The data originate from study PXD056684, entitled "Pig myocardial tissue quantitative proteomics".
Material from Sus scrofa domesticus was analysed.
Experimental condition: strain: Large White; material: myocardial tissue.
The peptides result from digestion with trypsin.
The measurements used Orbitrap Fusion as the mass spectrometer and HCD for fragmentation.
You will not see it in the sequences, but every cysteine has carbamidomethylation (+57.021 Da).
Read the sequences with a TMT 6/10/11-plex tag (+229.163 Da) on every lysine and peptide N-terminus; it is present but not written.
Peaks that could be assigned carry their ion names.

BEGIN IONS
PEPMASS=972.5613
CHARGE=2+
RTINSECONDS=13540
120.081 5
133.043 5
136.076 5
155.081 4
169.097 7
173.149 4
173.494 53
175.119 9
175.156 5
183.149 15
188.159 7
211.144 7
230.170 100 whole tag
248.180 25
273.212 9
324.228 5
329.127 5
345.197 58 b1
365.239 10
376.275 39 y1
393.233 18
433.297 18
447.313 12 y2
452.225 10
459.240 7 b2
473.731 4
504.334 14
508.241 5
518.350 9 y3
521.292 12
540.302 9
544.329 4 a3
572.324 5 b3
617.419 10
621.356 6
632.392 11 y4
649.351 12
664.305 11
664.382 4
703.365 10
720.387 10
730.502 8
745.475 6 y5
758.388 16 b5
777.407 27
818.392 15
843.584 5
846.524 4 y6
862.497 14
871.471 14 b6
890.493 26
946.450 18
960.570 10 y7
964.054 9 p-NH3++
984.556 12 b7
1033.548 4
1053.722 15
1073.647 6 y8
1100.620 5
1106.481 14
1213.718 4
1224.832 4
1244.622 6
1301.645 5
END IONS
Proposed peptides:
1. N[Deamidated]NLGELINTLNAAK	firm, 98%
Formula: C79[13C]8H148N20[15N]2O27
Calculated mass: 1943.1093 Da
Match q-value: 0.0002
Residues whose order the peaks leave open: G4-E5